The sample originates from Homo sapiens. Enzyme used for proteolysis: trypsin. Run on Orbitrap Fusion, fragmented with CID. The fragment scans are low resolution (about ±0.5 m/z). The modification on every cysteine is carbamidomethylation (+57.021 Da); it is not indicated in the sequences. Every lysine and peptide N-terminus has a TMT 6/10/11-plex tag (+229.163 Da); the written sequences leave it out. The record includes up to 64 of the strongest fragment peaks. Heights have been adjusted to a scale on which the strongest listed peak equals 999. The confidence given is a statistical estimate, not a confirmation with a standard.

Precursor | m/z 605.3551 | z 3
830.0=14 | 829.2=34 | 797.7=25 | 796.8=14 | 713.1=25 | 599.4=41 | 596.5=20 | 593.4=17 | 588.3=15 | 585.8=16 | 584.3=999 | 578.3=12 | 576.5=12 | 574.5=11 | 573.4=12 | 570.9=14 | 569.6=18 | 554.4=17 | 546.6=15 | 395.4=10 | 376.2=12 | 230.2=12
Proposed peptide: FKM(+15.99)PEMSIK, probability 0.45; or FKMPEM(+15.99)SIK, probability 0.45
The site of the modification is ambiguous.
Observed mass: 1813.043 Da
Fragment matches under the best match: 599.4 precursor-H2O+++